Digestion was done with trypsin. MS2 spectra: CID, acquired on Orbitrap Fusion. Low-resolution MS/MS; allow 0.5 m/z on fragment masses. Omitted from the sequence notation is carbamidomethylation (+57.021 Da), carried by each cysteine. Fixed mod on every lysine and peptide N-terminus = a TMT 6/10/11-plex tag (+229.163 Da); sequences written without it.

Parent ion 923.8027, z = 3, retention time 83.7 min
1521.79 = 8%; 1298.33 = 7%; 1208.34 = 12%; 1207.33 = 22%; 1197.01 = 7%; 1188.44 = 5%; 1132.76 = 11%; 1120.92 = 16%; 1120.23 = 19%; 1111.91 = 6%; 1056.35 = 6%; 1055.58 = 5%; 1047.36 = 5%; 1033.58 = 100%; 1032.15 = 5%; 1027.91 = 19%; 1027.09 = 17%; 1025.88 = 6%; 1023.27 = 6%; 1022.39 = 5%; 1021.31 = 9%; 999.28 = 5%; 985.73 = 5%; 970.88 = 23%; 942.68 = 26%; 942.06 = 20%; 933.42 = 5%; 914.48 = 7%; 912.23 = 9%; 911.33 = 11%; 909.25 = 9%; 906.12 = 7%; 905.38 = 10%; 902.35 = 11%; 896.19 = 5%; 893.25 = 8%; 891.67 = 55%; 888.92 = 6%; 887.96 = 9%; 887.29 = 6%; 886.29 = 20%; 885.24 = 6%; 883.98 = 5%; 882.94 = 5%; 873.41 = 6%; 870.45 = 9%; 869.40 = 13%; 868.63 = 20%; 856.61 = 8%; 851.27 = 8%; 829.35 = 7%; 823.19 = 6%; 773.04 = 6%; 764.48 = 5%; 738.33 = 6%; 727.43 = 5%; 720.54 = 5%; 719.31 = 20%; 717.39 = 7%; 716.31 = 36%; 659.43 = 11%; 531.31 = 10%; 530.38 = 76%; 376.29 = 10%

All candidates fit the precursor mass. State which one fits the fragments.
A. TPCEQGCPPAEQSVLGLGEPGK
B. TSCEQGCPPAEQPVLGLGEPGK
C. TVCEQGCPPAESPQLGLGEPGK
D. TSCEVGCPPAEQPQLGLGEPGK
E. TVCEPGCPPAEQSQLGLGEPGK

The answer is E.

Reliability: 99%
Fragment matches: 1033.58 [b7], 530.38 [y3], 716.31 [y5], 942.68 [b15++], 970.88 [b16++], 719.31 [b4], 868.63 [y7-H2O or y15++], 886.29 [b14++ or y7], 1027.91 [b17++], 1120.92 [b19++], 659.43 [y4], 531.31 [y3 isotope], 376.29 [y1], 829.35 [y6], 717.39 [y5 isotope], 873.41 [b6], 727.43 [y12-H2O++], 933.42 [b15-H2O++]